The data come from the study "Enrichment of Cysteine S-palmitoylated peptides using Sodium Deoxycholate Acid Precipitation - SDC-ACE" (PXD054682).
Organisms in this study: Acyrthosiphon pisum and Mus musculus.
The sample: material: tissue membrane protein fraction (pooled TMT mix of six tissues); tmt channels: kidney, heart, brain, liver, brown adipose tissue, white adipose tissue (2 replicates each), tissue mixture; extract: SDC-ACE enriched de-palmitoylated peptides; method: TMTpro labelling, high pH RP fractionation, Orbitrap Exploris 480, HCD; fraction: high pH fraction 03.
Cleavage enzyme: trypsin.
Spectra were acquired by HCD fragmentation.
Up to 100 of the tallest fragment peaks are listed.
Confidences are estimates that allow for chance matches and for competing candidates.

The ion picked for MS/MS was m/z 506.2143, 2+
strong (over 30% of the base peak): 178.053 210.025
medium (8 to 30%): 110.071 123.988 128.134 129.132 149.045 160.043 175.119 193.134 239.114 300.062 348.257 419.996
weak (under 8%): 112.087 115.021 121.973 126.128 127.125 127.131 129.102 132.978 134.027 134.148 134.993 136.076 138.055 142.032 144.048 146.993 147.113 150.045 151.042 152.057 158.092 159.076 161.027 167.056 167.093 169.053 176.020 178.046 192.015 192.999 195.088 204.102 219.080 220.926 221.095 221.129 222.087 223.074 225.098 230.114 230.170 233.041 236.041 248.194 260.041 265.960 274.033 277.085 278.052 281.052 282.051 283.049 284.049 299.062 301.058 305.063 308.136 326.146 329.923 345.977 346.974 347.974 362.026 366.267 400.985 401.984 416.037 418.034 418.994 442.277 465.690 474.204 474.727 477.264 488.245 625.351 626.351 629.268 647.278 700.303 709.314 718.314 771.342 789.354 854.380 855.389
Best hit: THSYGTAAM[Oxidation]G
P(correct): 70%
Observed mass: 1010.414 Da
Fragment ions: {"110.071": "Imm-H", "136.076": "Imm-Y", "159.076": "y_2-CH4SO", "223.074": "y_2", "230.114": "y_3-CH4SO", "239.114": "b_2", "308.136": "b_3-H2O", "326.146": "b_3", "629.268": "b_6-H2O", "647.278": "b_6", "700.303": "b_7-H2O", "709.314": "y_8-CH4SO", "718.314": "b_7", "771.342": "b_8-H2O", "789.354": "b_8"}